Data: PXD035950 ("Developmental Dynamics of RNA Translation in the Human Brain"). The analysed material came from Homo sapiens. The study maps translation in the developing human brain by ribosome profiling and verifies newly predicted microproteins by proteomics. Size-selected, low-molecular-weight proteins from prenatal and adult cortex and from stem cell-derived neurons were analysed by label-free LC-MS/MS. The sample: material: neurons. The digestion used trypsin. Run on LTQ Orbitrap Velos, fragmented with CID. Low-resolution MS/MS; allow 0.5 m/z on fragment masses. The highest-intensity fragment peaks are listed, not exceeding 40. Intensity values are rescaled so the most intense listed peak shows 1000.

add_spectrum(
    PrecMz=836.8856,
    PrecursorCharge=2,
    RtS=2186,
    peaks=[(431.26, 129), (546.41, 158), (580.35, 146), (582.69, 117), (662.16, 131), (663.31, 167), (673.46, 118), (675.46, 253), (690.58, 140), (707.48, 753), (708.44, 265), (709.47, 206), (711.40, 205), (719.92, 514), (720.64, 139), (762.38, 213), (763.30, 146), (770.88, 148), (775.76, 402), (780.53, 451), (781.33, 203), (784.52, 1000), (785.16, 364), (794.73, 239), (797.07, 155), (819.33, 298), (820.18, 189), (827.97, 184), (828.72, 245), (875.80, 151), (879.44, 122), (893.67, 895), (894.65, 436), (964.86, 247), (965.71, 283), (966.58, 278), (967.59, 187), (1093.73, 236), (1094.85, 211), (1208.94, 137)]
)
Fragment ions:
- y5, 580.35
- y7 +AE, 780.53
- y8 +V, 879.44
- b6, 707.48
- b7 +S, 794.73
- b8 +V, 893.67
- b9 +A, 964.86
- b10 +E, 1093.73
- b11 +D, 1208.94
- b13^2+ +DD, 719.92
- b14^2+ +E, 784.52
- y7-H2O, 762.38
- b6-NH3, 690.58
- b8-H2O, 875.80
- parent-H2O^2+, 827.97
- b6 isotope, 708.44
- y7 isotope, 781.33
- b8 isotope, 894.65
Peptide call: KHISQISVAEDDDES 0.99
PTMs: none
Elemental formula: C68H109N19O30
Theoretical neutral mass: 1671.7588 Da
Backbone bonds with an ion: 8 of 14
Protein's organism: Homo sapiens
Neutral mass: 1671.757 Da
Order not shown by the fragments: K1-I6